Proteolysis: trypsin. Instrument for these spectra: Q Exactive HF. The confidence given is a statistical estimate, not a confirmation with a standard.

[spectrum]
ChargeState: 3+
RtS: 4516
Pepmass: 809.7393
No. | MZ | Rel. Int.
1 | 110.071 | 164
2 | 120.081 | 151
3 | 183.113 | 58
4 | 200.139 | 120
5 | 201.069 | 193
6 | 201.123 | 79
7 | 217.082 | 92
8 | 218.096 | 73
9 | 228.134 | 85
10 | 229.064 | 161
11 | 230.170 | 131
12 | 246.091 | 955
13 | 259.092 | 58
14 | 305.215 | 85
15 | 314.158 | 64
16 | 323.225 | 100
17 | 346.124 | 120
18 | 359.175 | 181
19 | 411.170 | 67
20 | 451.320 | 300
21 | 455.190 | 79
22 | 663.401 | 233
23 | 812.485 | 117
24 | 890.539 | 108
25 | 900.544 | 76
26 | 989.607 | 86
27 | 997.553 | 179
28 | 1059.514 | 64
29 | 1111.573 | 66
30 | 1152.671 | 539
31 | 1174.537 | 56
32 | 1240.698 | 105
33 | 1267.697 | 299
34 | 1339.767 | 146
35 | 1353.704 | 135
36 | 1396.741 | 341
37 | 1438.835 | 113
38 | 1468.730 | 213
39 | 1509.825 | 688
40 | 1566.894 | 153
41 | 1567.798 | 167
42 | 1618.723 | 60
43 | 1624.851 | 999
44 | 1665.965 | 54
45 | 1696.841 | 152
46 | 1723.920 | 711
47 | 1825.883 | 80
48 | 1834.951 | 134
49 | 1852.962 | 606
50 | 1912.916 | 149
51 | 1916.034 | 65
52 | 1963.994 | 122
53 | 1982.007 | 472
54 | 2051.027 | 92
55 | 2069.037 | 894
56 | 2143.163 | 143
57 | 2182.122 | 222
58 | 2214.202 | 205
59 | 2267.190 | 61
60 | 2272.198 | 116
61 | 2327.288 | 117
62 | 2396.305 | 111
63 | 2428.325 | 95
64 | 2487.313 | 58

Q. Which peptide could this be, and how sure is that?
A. MNLSEEVDLEDYVARPDK[TMTpro]
Posterior probability: 99%

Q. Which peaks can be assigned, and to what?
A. {"int(LS-H2O)": 183.11, "int(NL-CO)": 200.14, "int(LS)": 201.12, "int(SE)": 217.08, "a2+": 218.10, "int(NL)": 228.13, "b2-NH3+": 229.06, "b2+": 246.09, "int(EE)": 259.09, "tag ion": 305.22, "int(SEE)": 346.12, "b3+": 359.18, "y1+": 451.32, "y3+": 663.40, "y5+": 890.54, "y6+": 989.61, "y7+": 1152.67, "y8+": 1267.70, "y9+": 1396.74, "y10+": 1509.83, "y11+": 1624.85, "y12+": 1723.92, "y13-H2O+": 1834.95, "y13+": 1852.96, "y14-H2O+": 1963.99, "y14+": 1982.01, "y15-H2O+": 2051.03, "y15+": 2069.04, "y16+": 2182.12}

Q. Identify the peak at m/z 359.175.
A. The signal at m/z 359.175 is annotated b3+: the first 3 residues (MNL), charge 1+.

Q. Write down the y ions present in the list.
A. y1, y3, y5, y6, y7, y8, y9, y10, y11, y12, y13, y14, y15 and y16.

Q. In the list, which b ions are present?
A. b2 and b3.

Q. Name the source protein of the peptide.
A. 26S proteasome regulatory subunit 6B (Psmc4, Q63570), residues 352 to 369.